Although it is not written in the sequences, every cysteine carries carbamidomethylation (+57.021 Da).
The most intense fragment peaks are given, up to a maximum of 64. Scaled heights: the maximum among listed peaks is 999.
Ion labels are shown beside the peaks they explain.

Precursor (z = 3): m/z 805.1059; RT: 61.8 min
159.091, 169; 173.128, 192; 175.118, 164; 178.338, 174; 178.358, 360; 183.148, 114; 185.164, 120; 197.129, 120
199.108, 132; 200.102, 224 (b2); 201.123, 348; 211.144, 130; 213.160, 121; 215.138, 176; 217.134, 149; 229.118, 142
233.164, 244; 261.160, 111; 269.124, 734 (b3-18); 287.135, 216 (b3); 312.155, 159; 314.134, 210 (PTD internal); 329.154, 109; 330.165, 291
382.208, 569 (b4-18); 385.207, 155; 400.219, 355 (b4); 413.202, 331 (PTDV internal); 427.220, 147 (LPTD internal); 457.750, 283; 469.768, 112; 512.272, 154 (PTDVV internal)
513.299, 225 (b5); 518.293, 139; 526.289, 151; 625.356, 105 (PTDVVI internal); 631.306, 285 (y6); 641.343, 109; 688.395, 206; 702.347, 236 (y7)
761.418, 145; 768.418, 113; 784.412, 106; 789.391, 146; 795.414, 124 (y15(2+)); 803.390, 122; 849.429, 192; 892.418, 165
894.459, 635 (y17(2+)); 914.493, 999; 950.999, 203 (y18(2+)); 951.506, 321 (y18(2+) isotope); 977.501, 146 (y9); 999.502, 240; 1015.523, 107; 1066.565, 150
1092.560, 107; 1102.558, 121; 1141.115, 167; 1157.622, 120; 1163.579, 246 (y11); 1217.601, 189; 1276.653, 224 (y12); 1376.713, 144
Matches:
* (+43.01)-GVSLLLPTDVVIADKFAPDANSK, probability 90%
Modifications: carbamylation on the N-terminus | Chemical formula: C108H177N27O35 | Error: +2.4 ppm | Backbone bonds with an ion: 11 of 22 | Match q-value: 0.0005 | Precursor neutral mass: 2412.296 Da | Residues whose order the peaks leave open: G1-V2, P7-T8, D9-V11, A13-D14, K15-F16, P18-K23

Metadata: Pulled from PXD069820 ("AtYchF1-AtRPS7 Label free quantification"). This sample is of Arabidopsis thaliana origin. Label-free proteomics of Arabidopsis seedlings overexpressing AtYchF1 or AtRPS7 in their respective knockdown mutant backgrounds. Lines expressing interaction-deficient mutant forms are included to assess the functional significance of the YchF1–RPS7 interaction, with Columbia wild type as a control. Total protein from 11-day-old whole seedlings, chloroform-methanol precipitation, urea lysis, DTT/iodoacetamide, overnight tryptic digestion, C18 desalting; label-free LC-MS/MS on an Orbitrap Fusion Lumos. Conditions of this sample: material: whole seedlings; time: 11 days old. Protease for the digest: trypsin. Tandem mass spectra were obtained on Orbitrap Fusion Lumos by means of HCD fragmentation.